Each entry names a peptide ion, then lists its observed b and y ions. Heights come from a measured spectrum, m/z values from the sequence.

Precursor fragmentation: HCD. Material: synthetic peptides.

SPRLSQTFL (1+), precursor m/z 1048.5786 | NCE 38
(185.092, 58) b2
(341.193, 100) b3
(541.309, 41) b5
(864.494, 37) y7
(917.484, 32) b8
(961.547, 32) y8

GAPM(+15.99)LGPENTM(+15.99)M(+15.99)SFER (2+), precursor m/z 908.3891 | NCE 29
(129.066, 1) b2
(175.119, 6) y1
(226.119, 4) b3
(304.162, 4) y2
(373.154, 11) b4
(451.230, 2) y3
(486.238, 14) b5
(538.262, 6) y4
(543.260, 12) b6
(637.263, 6) y10++
(665.774, 5) y11++
(685.297, 3) y5
(722.316, 6) y12++
(795.833, 3) y13++
(832.333, 4) y6
(844.360, 100) y14++
(879.878, 1) y15++
(933.380, 5) y7
(984.445, 1) b10
(1047.423, 7) y8
(1176.466, 2) y9
(1273.519, 26) y10
(1330.540, 33) y11
(1443.624, 13) y12
(1590.660, 1) y13

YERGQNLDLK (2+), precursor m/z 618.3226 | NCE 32
(147.113, 36) y1
(260.197, 61) y2
(293.113, 2) b2
(374.672, 3) b6++
(375.224, 7) y3
(431.214, 2) b7++
(449.214, 3) b3
(472.270, 4) y8++
(488.308, 1) y4
(488.728, 11) b8++
(506.236, 1) b4
(536.791, 1) y9++
(602.351, 1) y5
(634.294, 4) b5
(748.337, 10) b6
(787.431, 2) y7
(861.421, 6) b7
(943.532, 1) y8
(976.448, 100) b8
(1089.532, 14) b9

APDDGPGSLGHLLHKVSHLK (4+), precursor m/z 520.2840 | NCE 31
(147.113, 28) y1
(169.097, 23) b2
(260.197, 20) y2
(284.124, 8) b3
(356.229, 18) y6++
(397.256, 4) y3
(399.151, 6) b4
(404.584, 9) y10+++
(423.591, 12) y11+++
(424.759, 13) y7++
(456.173, 10) b5
(461.286, 7) y12+++
(481.301, 9) y8++
(484.288, 28) y4
(490.296, 10) y13+++
(509.304, 2) y14+++
(537.843, 11) y9++
(541.654, 58) y15+++
(560.662, 60) y16+++
(583.356, 37) y5
(599.004, 18) y17+++
(606.372, 26) y10++
(606.980, 2) b18+++
(610.247, 7) b7
(634.883, 100) y11++
(637.346, 33) y18+++
(644.674, 2) b19+++
(669.697, 32) y19+++
(691.425, 34) y12++
(697.279, 10) b8
(711.451, 18) y6
(734.941, 27) y13++
(763.452, 50) y14++
(811.978, 27) y15++
(840.489, 18) y16++
(848.510, 15) y7
(898.002, 7) y17++
(955.516, 6) y18++
(961.594, 12) y8
(1074.678, 2) y9

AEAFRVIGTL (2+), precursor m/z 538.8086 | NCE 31
(132.102, 35) y1
(201.087, 52) b2
(233.150, 18) y2
(272.124, 8) b3
(473.261, 7) b9++
(575.294, 14) b5
(658.425, 10) y6
(674.362, 23) b6
(787.446, 39) b7
(805.493, 22) y7
(844.468, 25) b8
(876.530, 100) y8
(945.515, 22) b9

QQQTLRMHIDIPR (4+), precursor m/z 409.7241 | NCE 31
(136.589, 1) y2++
(175.119, 26) y1
(257.124, 2) b2
(272.172, 49) y2
(307.187, 7) y5++
(378.212, 1) b6++
(384.222, 2) y9+++
(385.256, 58) y3
(417.905, 25) y10+++
(441.237, 7) y7++
(455.575, 5) b11+++
(460.591, 6) y11+++
(500.283, 100) y4
(512.261, 2) b8++
(519.287, 6) y8++
(575.829, 11) y9++
(599.315, 6) b5
(613.367, 29) y5
(626.353, 13) y10++
(690.382, 4) y11++

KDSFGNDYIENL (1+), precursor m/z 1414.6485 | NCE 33
(244.129, 37) b2
(246.145, 9) y2
(331.161, 12) b3
(478.230, 14) b4
(535.251, 28) b5
(649.294, 35) b6
(764.321, 100) b7
(927.384, 52) b8
(1040.468, 31) b9
(1169.511, 11) b10

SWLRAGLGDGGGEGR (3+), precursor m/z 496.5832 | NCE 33
(175.119, 13) y1
(209.606, 2) y4++
(232.140, 24) y2
(266.627, 2) y6++
(274.119, 21) b2
(361.183, 11) y3
(418.204, 24) y4
(475.226, 21) y5
(532.247, 59) y6
(543.304, 3) b4
(551.273, 19) y12++
(607.815, 100) y13++
(614.341, 2) b5
(647.274, 10) y7
(671.362, 23) b6
(700.855, 9) y14++
(704.296, 22) y8
(784.446, 8) b7
(841.468, 7) b8
(945.438, 6) y11
(956.495, 9) b9

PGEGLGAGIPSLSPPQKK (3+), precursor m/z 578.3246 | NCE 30
(147.113, 17) y1
(155.081, 8) b2
(275.208, 4) y2
(284.124, 7) b3
(299.190, 6) y5++
(341.146, 7) b4
(342.706, 4) y6++
(399.248, 4) y7++
(442.764, 5) y8++
(454.230, 9) b5
(491.290, 100) y9++
(500.319, 5) y4
(511.251, 7) b6
(582.288, 5) b7
(597.372, 46) y5
(639.310, 45) b8
(684.404, 26) y6
(725.425, 10) y15++
(752.394, 34) b9
(789.946, 3) y16++
(797.488, 12) y7
(818.457, 7) y17++
(884.520, 18) y8
(936.479, 8) b11
(981.573, 49) y9